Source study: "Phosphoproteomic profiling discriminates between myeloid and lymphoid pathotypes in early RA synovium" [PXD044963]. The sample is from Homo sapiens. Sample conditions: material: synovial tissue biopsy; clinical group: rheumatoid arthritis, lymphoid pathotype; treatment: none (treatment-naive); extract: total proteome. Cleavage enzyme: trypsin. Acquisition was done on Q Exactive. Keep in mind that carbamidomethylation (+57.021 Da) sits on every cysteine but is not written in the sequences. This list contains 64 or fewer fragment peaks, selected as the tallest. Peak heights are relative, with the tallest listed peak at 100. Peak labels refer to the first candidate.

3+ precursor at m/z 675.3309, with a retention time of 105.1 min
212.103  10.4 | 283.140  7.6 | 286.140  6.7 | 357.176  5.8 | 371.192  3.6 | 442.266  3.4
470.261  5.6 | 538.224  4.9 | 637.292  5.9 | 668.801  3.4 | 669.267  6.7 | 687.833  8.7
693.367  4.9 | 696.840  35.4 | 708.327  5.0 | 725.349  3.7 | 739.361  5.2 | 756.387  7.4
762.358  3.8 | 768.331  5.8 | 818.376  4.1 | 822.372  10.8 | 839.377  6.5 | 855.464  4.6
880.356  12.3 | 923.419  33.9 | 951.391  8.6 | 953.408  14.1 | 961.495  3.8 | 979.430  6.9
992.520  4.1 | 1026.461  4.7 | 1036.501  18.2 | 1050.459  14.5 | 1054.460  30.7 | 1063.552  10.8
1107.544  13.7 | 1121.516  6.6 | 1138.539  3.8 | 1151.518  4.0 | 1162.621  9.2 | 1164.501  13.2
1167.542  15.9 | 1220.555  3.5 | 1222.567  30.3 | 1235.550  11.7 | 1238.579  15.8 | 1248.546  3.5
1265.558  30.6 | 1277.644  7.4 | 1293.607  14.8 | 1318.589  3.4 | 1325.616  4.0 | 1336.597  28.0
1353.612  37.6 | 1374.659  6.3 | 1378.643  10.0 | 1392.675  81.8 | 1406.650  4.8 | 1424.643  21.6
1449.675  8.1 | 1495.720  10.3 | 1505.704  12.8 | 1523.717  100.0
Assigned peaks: [(286.140, "b3+"), (357.176, "b4+"), (470.261, "b5+"), (756.387, "b8+"), (855.464, "b9+"), (1063.552, "b11+"), (1162.621, "b12+"), (1277.644, "b13+"), (1392.675, "b14+"), (696.840, "b14++"), (1523.717, "b15+"), (762.358, "b15++"), (1151.518, "y11-H2O+"), (739.361, "b8-NH3+"), (1374.659, "b14-H2O+"), (687.833, "b14-H2O++"), (1505.704, "b15-H2O+"), (442.266, "a5+"), (1495.720, "a15+"), (283.140, "internal PNA"), (371.192, "internal ADAL")]
Interpretation: VADALTNAVAHVDDMPNALS
Est. probability: 99%
Close rivals: none found
Theoretical neutral mass: 2022.9681 Da
Error: +1.4 ppm
Explained intensity: 40%
Protein's organism: Homo sapiens
Observed mass: 2022.971 Da
Termini: one end was not made by the enzyme
Order not shown by the fragments: V1-D3, T6-A8, A10-H11, P16-S20